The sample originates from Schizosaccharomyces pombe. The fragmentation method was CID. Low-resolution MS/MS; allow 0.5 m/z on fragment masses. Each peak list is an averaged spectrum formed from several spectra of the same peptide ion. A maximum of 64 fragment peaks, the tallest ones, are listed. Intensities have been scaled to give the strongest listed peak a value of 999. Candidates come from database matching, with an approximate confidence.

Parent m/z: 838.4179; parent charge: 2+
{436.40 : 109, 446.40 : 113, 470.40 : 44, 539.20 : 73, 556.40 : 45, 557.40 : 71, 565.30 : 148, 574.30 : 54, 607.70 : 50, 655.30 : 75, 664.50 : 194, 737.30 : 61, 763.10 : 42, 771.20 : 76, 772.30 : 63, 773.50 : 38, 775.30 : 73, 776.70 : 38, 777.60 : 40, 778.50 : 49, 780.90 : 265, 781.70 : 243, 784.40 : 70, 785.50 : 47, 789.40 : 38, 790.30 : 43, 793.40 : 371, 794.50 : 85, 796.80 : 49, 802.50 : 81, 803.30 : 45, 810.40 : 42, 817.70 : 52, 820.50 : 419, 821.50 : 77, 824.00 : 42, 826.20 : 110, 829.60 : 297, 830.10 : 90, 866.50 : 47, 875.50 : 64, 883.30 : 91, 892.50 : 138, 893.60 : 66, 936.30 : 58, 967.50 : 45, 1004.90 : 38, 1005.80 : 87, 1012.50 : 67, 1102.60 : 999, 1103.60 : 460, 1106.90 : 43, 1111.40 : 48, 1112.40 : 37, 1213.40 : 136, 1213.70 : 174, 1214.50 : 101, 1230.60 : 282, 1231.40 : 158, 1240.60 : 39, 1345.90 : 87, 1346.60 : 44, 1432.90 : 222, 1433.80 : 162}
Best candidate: DKSDQPIVEVEFNR
Confidence: very high
Mods: none
Share of listed intensity explained: 67%
Protein: Sideroflexin fsf1 (fsf1, O13793)
Position in protein: 307-320
Ions assigned:
| m/z | ion |
|---|---|
| 436.40 | y3+ |
| 446.40 | b4+ |
| 556.40 | b5-H2O+ |
| 557.40 | b5-NH3+ |
| 565.30 | y4+ |
| 574.30 | b5+ |
| 664.50 | y5+ |
| 780.90 | y13++ |
| 784.40 | b7+ |
| 793.40 | y6+ |
| 794.50 | y6+ M+1 |
| 829.60 | precursor-H2O++ |
| 866.50 | b8-NH3+ |
| 875.50 | y7-NH3+ |
| 883.30 | b8+ |
| 892.50 | y7+ |
| 893.60 | y7+ M+1 |
| 1005.80 | y8+ |
| 1012.50 | b9+ |
| 1102.60 | y9+ |
| 1103.60 | y9+ M+1 |
| 1213.70 | y10-NH3+ |
| 1214.50 | y10-NH3+ M+1 |
| 1230.60 | y10+ |
| 1231.40 | y10+ M+1 |
| 1240.60 | b11+ |
| 1345.90 | y11+ |
| 1432.90 | y12+ |
| 1433.80 | y12+ M+1 |